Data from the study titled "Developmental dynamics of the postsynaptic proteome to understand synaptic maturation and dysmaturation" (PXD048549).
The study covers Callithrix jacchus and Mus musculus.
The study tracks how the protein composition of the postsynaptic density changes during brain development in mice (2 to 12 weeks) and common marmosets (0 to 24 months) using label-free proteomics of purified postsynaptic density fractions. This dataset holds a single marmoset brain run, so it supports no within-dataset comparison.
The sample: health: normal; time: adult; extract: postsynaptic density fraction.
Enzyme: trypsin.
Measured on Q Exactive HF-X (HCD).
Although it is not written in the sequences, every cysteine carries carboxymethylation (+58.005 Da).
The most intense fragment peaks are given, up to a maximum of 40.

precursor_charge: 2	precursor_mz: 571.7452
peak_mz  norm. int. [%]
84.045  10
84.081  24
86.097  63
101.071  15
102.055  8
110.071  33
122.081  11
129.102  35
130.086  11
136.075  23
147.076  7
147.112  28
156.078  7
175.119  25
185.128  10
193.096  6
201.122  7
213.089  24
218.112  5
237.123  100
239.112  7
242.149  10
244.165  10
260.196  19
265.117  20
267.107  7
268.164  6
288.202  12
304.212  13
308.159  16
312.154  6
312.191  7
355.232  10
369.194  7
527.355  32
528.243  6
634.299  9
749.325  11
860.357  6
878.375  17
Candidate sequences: {"TYEDGSDDLK": 0.99}
Chemical formula: C47H71N11O22; Calculated monoisotopic mass: 1141.4775 Da; Error: -1.5 ppm; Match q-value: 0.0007; Neutral mass: 1141.476 Da; Cleavage: one end was not made by the enzyme
Interpreted peaks:
84.045	imm. E-H2O
84.081	imm. K-NH3
86.097	imm. L/I
102.055	imm. E
129.102	y1-H2O
130.086	y1-NH3
136.075	imm. Y
147.112	y1
237.123	a2
260.196	y2
265.117	b2
634.299	y6
749.325	y7
860.357	y8-H2O
878.375	y8